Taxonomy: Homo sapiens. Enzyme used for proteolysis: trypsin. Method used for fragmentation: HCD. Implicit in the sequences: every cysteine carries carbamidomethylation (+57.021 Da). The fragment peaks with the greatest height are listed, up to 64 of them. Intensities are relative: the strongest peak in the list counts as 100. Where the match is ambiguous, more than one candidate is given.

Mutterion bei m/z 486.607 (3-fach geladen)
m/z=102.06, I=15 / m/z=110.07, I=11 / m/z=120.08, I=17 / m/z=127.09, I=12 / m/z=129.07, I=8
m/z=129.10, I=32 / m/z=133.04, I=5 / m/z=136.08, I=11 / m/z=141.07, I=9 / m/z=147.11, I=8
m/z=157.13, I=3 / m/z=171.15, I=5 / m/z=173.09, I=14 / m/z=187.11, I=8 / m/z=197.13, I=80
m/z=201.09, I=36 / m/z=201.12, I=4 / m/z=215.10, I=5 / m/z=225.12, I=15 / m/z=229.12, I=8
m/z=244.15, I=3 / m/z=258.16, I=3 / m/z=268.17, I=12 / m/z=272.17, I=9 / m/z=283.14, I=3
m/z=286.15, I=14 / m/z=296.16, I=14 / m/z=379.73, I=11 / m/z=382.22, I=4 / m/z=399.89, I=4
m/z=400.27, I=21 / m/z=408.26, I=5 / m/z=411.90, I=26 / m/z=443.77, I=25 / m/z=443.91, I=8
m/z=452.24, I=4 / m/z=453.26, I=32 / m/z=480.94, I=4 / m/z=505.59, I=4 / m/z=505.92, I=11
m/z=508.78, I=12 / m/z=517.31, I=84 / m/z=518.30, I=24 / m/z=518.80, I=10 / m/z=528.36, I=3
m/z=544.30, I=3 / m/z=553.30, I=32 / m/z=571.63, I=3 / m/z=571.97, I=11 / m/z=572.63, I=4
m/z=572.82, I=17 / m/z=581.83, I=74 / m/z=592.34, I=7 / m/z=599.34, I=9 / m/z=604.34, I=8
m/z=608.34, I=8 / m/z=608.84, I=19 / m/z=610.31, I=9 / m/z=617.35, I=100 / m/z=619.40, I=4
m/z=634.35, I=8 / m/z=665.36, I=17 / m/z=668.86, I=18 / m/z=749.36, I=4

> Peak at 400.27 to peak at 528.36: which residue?
Gap of 128.09 observed, consistent with residue mass 128.09 for lysine (K).

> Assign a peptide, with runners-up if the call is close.
1) [Gln->pyro-Glu]-QLAEFARMKPRK: 99%

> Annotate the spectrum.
{"147.11": "y1", "400.27": "y3", "528.36": "y4", "408.26": "y6^2", "443.77": "y7^2", "517.31": "y8^2", "581.83": "y9^2", "617.35": "y10^2", "411.90": "y10^3", "225.12": "b2", "296.16": "b3", "129.10": "y1-H2O", "572.82": "y9-H2O^2", "608.34": "y10-H2O^2", "608.84": "y10-NH3^2", "197.13": "a2", "268.17": "a3", "173.09": "int. AE-CO", "201.09": "int. AE", "102.06": "imm(E)", "120.08": "imm(F)"}